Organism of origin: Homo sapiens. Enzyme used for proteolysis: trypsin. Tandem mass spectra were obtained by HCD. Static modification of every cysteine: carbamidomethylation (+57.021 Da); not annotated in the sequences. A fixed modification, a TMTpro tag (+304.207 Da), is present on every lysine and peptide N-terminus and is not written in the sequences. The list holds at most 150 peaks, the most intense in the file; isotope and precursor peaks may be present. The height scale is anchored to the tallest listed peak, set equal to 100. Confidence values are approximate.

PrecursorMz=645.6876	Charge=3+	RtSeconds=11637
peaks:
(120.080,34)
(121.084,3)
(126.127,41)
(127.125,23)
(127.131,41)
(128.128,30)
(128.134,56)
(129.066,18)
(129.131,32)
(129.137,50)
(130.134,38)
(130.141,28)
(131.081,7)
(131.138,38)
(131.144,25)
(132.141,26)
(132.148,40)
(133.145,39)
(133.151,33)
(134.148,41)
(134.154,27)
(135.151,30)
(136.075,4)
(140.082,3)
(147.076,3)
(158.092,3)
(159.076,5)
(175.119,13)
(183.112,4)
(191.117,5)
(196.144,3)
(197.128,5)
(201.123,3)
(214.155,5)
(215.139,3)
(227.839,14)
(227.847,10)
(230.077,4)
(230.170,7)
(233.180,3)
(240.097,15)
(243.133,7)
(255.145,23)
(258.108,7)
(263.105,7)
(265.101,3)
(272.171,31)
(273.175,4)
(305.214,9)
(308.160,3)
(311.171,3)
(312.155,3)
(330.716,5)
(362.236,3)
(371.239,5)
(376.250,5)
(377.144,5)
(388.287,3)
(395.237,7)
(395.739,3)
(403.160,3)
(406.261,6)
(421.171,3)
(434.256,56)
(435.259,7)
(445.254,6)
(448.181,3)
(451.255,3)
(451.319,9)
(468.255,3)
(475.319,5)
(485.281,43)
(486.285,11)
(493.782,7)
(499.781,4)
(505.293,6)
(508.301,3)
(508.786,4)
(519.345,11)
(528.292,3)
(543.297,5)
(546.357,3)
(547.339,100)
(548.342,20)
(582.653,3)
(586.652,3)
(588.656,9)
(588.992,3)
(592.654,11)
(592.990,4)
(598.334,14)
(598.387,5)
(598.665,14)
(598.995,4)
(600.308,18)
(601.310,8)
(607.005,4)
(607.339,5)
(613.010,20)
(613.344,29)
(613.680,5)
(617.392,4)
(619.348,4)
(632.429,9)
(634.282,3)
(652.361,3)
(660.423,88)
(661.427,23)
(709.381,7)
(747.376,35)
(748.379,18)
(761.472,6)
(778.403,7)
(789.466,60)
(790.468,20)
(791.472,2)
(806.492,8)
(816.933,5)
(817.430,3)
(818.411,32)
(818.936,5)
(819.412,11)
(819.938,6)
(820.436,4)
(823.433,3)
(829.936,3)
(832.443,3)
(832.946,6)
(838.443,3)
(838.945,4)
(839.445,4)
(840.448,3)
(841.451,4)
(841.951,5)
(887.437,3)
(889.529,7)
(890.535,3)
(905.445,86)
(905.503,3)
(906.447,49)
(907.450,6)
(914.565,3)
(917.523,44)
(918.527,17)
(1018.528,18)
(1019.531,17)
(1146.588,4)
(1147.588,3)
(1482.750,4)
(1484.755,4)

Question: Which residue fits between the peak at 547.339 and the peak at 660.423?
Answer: The residue matching the gap of 113.084 is leucine or isoleucine (L/I), residue mass 113.084.

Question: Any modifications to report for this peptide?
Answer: No, none to report.

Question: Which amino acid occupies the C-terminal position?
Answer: The residue is arginine (R).

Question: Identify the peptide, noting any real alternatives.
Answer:
- ELLEQISAFDNVPR, 99%

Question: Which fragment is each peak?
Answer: 175.119 y1; 272.171 y2; 371.239 y3; 485.281 y4; 600.308 y5; 747.376 y6; 818.411 y7; 905.445 y8; 1018.528 y9; 1146.588 y10; 434.256 b1; 547.339 b2; 660.423 b3; 789.466 b4; 917.523 b5; 158.092 y1-NH3; 255.145 y2-NH3; 468.255 y4-NH3; 887.437 y8-H2O; 406.261 a1; 519.345 a2; 632.429 a3; 761.472 a4; 889.529 a5; 131.081 int. SA-CO; 159.076 int. SA; 183.112 int. IS-H2O; 197.128 int. VP; 201.123 int. IS; 215.139 int. LE-CO; 230.077 int. DN; 240.097 int. EQ-H2O; 243.133 int. LE; 258.108 int. EQ; 311.171 int. NVP; 377.144 int. FDN; 421.171 int. SAFD; 448.181 int. AFDN; 120.080 F immonium; 305.214 cleaved tag; 126.127 reporter ion; 127.125 reporter ion; 127.131 reporter ion; 128.128 reporter ion; 128.134 reporter ion; 129.131 reporter ion; 129.137 reporter ion; 130.134 reporter ion; 130.141 reporter ion; 131.138 reporter ion; 131.144 reporter ion; 132.141 reporter ion; 132.148 reporter ion; 133.145 reporter ion; 133.151 reporter ion; 134.148 reporter ion; 134.154 reporter ion; 135.151 reporter ion; 121.084 F immonium M+1; 273.175 y2 M+1; 435.259 b1 M+1; 486.285 y4 M+1; 548.342 b2 M+1; 601.310 y5 M+1; 661.427 b3 M+1; 748.379 y6 M+1; 790.468 b4 M+1; 791.472 b4 M+2; 819.412 y7 M+1; 890.535 a5 M+1; 906.447 y8 M+1; 907.450 y8 M+2; 918.527 b5 M+1; 1019.531 y9 M+1; 1147.588 y10 M+1

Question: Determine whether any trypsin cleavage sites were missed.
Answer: Zero missed sites.

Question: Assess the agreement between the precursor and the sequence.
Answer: Theoretical m/z = 645.6884, thus error = -1.2 ppm.